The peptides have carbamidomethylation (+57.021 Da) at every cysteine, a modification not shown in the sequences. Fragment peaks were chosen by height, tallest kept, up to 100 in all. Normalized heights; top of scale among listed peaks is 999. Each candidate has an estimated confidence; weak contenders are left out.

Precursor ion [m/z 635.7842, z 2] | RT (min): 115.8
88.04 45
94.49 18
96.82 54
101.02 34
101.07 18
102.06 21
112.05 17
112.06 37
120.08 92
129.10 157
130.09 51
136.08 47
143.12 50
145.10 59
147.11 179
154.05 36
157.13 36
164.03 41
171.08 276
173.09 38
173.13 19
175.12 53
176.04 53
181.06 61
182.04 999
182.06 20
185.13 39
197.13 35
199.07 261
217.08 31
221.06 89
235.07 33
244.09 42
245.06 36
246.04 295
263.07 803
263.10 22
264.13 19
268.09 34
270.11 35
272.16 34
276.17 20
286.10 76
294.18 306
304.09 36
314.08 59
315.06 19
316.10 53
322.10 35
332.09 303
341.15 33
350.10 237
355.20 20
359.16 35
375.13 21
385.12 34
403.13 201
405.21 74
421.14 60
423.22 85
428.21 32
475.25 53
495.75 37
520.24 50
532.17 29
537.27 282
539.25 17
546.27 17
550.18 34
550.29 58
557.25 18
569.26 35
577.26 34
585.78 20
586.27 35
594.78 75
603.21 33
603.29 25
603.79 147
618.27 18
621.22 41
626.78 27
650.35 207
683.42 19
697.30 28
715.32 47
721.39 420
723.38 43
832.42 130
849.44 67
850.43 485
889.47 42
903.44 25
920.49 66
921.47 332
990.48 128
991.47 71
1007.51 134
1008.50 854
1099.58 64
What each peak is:
147.11 → y1 +K
294.18 → y2 +F
423.22 → y3 +E
537.27 → y4 +N
650.35 → y5 +L
721.39 → y6 +A
850.43 → y7 +Q(+0.98)
921.47 → y8 +A
1008.50 → y9 +S
263.07 → b2 +DM(+15.99)
350.10 → b3 +S
421.14 → b4 +A
550.18 → b5 +Q(+0.98)
621.22 → b6 +A
129.10 → y1-H2O
130.09 → y1-NH3
276.17 → y2-H2O
405.21 → y3-H2O
520.24 → y4-NH3
832.42 → y7-H2O
990.48 → y9-H2O
991.47 → y9-NH3
495.75 → y9-H2O²⁺
569.26 → y10-H2O²⁺
199.07 → b2-CH4SO
245.06 → b2-H2O
286.10 → b3-CH4SO
332.09 → b3-H2O
403.13 → b4-H2O
532.17 → b5-H2O
603.21 → b6-H2O
88.04 → a1
235.07 → a2
322.10 → a3
603.79 → precursor-CH4SO²⁺
626.78 → precursor-H2O²⁺
157.13 → int(AL-CO)
185.13 → int(AL)
244.09 → int(NE)
359.16 → int(SAQ(+0.98)A)
428.21 → int(Q(+0.98)ALN)
102.06 → Imm-E
120.08 → Imm-F
Top hit: DM(+15.99)SAQ(+0.98)ALNEFK
Assignment confidence: 99%
Modifications: oxidation on M2 and deamidation on Q5
Molecular formula: C53H83N13O21S
Calculated mass: 1269.5547 Da
Order not fixed by the main ion series: D1-M2

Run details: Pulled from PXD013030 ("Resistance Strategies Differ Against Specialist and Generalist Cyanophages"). Experimental condition: organism: Synechococcus; treatment: uninfected. Protease for the digest: trypsin. Fragment spectra were generated by HCD and measured on Q Exactive.